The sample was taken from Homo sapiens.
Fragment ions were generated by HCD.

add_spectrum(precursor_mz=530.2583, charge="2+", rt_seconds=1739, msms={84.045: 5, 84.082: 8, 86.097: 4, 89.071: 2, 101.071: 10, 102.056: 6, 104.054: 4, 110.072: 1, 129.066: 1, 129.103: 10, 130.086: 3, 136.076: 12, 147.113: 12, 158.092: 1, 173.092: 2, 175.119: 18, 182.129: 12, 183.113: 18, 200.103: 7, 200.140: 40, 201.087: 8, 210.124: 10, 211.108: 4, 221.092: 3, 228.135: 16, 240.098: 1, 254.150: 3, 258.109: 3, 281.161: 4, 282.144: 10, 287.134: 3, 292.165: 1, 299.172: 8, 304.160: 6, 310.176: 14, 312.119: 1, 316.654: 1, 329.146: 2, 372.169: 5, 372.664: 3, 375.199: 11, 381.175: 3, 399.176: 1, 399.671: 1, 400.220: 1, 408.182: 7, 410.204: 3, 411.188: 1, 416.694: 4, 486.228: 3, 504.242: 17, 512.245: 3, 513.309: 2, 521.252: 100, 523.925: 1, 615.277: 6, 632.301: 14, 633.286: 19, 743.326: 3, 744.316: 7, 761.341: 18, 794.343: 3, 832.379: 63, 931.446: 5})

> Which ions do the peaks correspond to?
175.12 (y1 +R), 304.16 (y2 +E), 375.20 (y3 +A), 504.24 (y4 +E), 632.30 (y5 +Q), 316.65 (y5²⁺), 761.34 (y6 +Q(deam)), 381.18 (y6²⁺), 832.38 (y7 +A), 416.69 (y7²⁺), 931.45 (y8 +V), 228.14 (b2 +QV), 299.17 (b3 +A), 158.09 (y1-NH3), 287.13 (y2-NH3), 486.23 (y4-H2O), 615.28 (y5-NH3), 743.33 (y6-H2O), 744.32 (y6-NH3), 372.17 (y6-H2O²⁺), 372.66 (y6-NH3²⁺), 408.18 (y7-NH3²⁺), 210.12 (b2-H2O), 211.11 (b2-NH3), 281.16 (b3-H2O), 282.14 (b3-NH3), 410.20 (b4-H2O), 411.19 (b4-NH3), 101.07 (a1), 200.14 (a2), 521.25 (precursor-H2O²⁺), 173.09 (internal AQ(deam)-CO), 201.09 (internal AQ(deam)), 258.11 (internal Q(deam)Q), 329.15 (internal AQ(deam)Q), 84.05 (immonium E-H2O), 102.06 (immonium E)

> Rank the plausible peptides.
QVAQ(deam)QEAER
Probability correct: 95%
Close rivals: QVAQQ(deam)EAER - 5%
The peaks do not settle the modification site.

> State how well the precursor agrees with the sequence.
Theory gives m/z 530.2569; the error is then +2.6 ppm.